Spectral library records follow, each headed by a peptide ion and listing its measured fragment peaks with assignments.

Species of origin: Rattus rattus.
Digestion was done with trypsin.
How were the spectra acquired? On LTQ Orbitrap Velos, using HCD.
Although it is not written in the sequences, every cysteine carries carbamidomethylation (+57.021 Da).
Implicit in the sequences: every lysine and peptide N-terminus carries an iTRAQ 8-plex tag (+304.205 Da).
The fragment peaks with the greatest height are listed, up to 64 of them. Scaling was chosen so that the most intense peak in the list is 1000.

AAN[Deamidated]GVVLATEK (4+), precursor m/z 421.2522
102.055 / 130 "immonium E"
129.102 / 54
141.094 / 58
143.101 / 72
145.105 / 70
147.109 / 67
153.108 / 672
157.133 / 57
173.092 / 57 "internal AT"
185.165 / 142 "internal VL-CO"
201.184 / 164
203.103 / 122 "internal TE-CO"
203.184 / 102
205.190 / 57
213.087 / 45 "internal TE-H2O"
213.160 / 114 "internal VL"
219.194 / 192
221.194 / 103
223.201 / 60
226.119 / 57
231.097 / 101 "internal TE"
244.129 / 60
258.145 / 91
268.165 / 48
272.124 / 174 "internal N[Deamidated]GV"
281.677 / 45 "y2-H2O++"
297.156 / 70
304.227 / 53
305.209 / 156 "cleaved tag"
315.166 / 53
332.201 / 63 "y3-H2O++"
341.207 / 76 "y3++"
343.195 / 58
344.165 / 54
345.706 / 47
348.251 / 56 "a1"
359.703 / 74
367.719 / 205 "y4-H2O++"
371.192 / 119 "internal N[Deamidated]GVV"
376.246 / 1000 "b1"
409.238 / 75
424.261 / 143 "y5-H2O++"
429.089 / 76
444.917 / 63
445.120 / 320
445.245 / 55
447.284 / 226 "b2"
451.315 / 902 "y1"
473.795 / 81 "y6-H2O++"
484.276 / 47
562.291 / 88
562.362 / 111
580.357 / 376 "y2"
619.332 / 515 "b4"
681.405 / 269 "y3"
690.406 / 95 "a5"
700.392 / 55 "b5-H2O"
718.401 / 772 "b5"
734.432 / 276 "y4-H2O"
752.442 / 190 "y4"
817.468 / 577 "b6"
847.515 / 131 "y5-H2O"
865.529 / 61 "y5"
930.552 / 58 "b7"
Conf.: firm